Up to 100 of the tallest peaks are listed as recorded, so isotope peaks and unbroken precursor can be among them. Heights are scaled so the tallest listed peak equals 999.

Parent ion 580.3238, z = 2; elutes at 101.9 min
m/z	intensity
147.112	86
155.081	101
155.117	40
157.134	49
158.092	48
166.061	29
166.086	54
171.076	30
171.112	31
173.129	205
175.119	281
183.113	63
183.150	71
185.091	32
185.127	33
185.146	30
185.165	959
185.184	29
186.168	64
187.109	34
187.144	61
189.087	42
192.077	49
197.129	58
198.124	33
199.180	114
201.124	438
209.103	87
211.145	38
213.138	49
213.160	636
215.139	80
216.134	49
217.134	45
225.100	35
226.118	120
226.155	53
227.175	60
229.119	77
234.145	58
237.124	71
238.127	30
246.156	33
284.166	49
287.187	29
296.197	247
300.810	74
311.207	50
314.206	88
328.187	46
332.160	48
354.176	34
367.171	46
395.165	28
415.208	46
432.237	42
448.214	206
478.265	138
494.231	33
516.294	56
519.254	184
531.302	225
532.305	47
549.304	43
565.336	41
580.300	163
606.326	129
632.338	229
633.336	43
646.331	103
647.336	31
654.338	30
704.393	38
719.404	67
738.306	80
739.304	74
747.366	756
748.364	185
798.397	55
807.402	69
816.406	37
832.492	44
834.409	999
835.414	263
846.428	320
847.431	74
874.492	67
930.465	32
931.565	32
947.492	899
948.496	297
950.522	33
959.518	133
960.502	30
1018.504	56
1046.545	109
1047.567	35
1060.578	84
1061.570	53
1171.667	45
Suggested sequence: no peptide assigned
Precursor neutral mass: 1158.633 Da

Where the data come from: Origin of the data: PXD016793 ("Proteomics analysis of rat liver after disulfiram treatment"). organism=Rattus norvegicus. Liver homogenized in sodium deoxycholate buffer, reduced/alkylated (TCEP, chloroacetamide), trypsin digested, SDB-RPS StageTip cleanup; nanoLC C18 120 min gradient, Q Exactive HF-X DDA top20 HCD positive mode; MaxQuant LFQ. Sample conditions: strain: Sprague-Dawley; material: liver; treatment: none (standard diet alone); dose: 0 mg/kg body weight; medium: standard diet; time: 12 weeks. Cleavage enzyme: trypsin. Fragment ions were generated by HCD.